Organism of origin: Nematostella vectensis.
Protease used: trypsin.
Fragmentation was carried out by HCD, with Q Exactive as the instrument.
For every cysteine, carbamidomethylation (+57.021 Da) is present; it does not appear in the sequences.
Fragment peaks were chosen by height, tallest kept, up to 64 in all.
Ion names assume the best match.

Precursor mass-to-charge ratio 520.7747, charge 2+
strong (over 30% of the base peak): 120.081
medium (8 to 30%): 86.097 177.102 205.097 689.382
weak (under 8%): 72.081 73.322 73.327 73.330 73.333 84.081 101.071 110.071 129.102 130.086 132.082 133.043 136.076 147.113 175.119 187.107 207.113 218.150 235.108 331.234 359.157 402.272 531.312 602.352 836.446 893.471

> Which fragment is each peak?
y1: 147.113
y2: 218.150
y3: 331.234
y4: 402.272
y5: 531.312
y6: 602.352
y7: 689.382
y8: 836.446
y9: 893.471
b2: 205.097
y1-H2O: 129.102
y1-NH3: 130.086
a2: 177.102
FS-CO internal: 207.113
FS internal: 235.108
SAEA internal: 359.157
Imm-K-NH3: 84.081
Imm-L/I: 86.097
Imm-F: 120.081

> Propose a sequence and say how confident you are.
FGFSAEAIAK (prob. 0.99)

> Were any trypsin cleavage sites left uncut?
Zero.

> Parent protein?
Calponin-homology (CH) domain-containing protein (NEMVEDRAFT_v1g200103, A7RPE4), residues 7 to 16.

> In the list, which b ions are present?
b2.